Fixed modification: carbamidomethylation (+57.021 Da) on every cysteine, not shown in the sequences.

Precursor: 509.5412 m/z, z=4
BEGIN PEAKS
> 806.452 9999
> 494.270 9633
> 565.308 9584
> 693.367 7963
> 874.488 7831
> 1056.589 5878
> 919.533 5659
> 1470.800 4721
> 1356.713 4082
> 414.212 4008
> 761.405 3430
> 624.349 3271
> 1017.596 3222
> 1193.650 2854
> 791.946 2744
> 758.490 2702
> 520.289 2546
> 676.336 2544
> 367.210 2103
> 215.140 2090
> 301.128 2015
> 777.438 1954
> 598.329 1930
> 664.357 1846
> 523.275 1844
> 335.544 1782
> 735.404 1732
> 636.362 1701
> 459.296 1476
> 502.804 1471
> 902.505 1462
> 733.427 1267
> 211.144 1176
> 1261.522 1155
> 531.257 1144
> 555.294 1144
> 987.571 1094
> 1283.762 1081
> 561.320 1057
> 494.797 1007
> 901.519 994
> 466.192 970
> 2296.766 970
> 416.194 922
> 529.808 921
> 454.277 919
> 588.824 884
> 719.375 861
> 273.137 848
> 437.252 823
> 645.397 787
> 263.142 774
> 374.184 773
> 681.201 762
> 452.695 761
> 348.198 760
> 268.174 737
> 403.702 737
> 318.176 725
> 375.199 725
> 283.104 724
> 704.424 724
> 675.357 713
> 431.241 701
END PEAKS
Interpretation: ELLPLIYHHLLQAGYVR [very strong]
Modified residues: none
Chemical formula: C97H151N25O23
Theoretical neutral mass: 2034.1415 Da
Intensity explained: 58%
Bonds covered: 11 of 16
Protein match: Treacle protein (Tcof1, O08784)
Protein positions: 9-25
Taxon: Mus musculus
Fragment annotation: 437.252 [y3+], 494.270 [y4+], 565.308 [y5+], 693.367 [y6+], 806.452 [y7+], 919.533 [y8+], 1056.589 [y9+], 1193.650 [y10+], 1356.713 [y11+], 735.404 [y12++], 791.946 [y13++], 676.336 [y6-NH3+], 902.505 [y8-NH3+], 520.289 [y9-NH3++], 588.824 [y10-NH3++], 215.140 [a2+], 211.144 [LP internal], 301.128 [YH internal], 414.212 [IYH internal], 624.349 [PLIYH internal], 761.405 [PLIYHH internal]

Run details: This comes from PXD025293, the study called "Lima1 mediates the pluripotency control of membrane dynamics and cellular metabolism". Taxonomy: Mus musculus. The study examines the role of Lima1 in mouse embryos and pluripotent stem cells, including its control by the naive pluripotency circuit and its function in membrane blebbing and mitochondrial energetics. This proteomics dataset identifies potential Lima1 interactors by proximity-dependent biotinylation followed by enrichment of biotinylated peptides. Sample conditions: treatment: proximity-dependent biotinylation of Lima1 interactors; extract: anti-biotin antibody enrichment of biotinylated peptides. Proteolytic enzyme: trypsin. Measurements were performed with timsTOF Pro as the instrument. Note that fragments of known charge are reported as if singly charged.